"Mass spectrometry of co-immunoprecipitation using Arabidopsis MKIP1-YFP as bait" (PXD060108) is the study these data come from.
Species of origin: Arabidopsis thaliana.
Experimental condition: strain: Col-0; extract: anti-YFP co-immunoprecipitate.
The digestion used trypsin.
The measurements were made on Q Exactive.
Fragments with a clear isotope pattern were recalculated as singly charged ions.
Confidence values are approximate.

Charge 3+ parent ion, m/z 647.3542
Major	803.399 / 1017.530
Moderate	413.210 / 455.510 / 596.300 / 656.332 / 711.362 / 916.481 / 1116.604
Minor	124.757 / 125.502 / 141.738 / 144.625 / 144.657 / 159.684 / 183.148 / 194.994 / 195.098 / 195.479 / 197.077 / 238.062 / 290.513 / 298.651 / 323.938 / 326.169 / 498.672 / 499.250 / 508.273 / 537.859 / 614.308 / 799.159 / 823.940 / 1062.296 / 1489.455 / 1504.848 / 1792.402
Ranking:
1) QGSLIDPLVTLFGSVHEK 90%
Modifications: none
Molecular formula: C88H142N22O27
Calculated monoisotopic mass: 1939.0415 Da
Intensity explained: 70%
Matched peaks: internal IDP at 326.169 | y(3) at 413.210 | b(6)-H2O at 596.300 | b(6) at 614.308 | y(6) at 656.332 | b(7) at 711.362 | y(7) at 803.399 | b(16)-H2O²⁺ at 823.940 | y(8) at 916.481 | y(9) at 1017.530 | y(10) at 1116.604